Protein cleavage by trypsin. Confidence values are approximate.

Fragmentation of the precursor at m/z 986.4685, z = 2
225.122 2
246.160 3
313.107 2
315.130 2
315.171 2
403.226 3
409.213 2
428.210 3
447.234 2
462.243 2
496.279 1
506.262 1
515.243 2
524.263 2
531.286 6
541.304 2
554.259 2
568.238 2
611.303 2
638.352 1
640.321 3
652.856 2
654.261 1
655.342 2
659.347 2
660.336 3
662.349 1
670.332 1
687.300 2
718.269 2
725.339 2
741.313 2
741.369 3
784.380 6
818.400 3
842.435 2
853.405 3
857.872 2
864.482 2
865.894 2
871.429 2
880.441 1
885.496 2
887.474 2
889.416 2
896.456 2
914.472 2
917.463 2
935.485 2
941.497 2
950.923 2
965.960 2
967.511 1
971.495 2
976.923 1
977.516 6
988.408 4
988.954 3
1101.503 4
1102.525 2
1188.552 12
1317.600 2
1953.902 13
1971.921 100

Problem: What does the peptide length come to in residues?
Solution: 18 amino acid residues.

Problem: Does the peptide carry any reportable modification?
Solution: No reportable modification.

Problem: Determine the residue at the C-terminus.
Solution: Arginine (R)

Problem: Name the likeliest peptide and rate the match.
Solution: IQGELNESGPESAEQEVR
Confidence in the match: almost certain

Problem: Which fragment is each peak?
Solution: 1971.921 precursor; 1188.552 y11; 531.286 y4; 784.380 b7; 1101.503 y10; 403.226 y3; 818.400 y7; 660.336 y5; 853.405 b8-H2O; 428.210 b4; 655.342 b6; 865.894 y16^2+; 871.429 b8; 541.304 b5; 225.122 b2-NH3; 315.130 internal QGE; 1317.600 y12; 524.263 b5-NH3

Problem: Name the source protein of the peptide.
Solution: Uncharacterized protein LOC104230725 isoform X1 (LOC104230725, A0A1U7WTH5, Nicotiana sylvestris), residues 46 to 63; the same sequence is also encoded elsewhere (other genes: 3).